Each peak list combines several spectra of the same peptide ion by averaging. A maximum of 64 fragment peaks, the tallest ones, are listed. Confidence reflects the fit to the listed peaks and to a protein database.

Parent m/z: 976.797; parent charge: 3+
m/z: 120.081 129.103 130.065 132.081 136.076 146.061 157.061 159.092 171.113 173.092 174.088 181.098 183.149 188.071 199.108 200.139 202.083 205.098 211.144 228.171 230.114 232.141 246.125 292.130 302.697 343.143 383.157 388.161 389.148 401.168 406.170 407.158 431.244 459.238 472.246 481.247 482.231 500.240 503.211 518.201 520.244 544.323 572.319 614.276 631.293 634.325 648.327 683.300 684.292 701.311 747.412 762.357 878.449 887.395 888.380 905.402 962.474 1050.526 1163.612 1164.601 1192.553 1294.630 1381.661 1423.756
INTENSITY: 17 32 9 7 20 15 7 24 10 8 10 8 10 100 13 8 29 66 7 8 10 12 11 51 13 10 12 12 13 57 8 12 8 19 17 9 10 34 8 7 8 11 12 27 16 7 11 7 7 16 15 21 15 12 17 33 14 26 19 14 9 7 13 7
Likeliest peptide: VKQDYLMTAIMGGASN[Deamidated]ITQPTSDVNSW
Confidence: fairly confident
Other candidates: none
Modifications: deamidation on N16; Molecular formula: C126H198N32O44S2; Calculated monoisotopic mass: 2927.3681 Da; Explained intensity: 49%
Ions assigned:
205.098 y1
292.130 y2
406.170 y3
905.402 y8
228.171 b2
634.325 b5
747.412 b6
878.449 b7
1050.526 b9
1163.612 b10
1294.630 b11
388.161 y3-H2O
389.148 y3-NH3
887.395 y8-H2O
888.380 y8-NH3
211.144 b2-NH3
962.474 b8-NH3
481.247 b8-H2O(2+)
401.168 internal PTSD
407.158 internal QDY
500.240 internal PTSDV
520.244 internal QDYL
614.276 internal PTSDVN
136.076 Y immonium
159.092 W immonium
1164.601 b10+i

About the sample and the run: Sample species: Escherichia coli. Tandem mass spectra were obtained by HCD.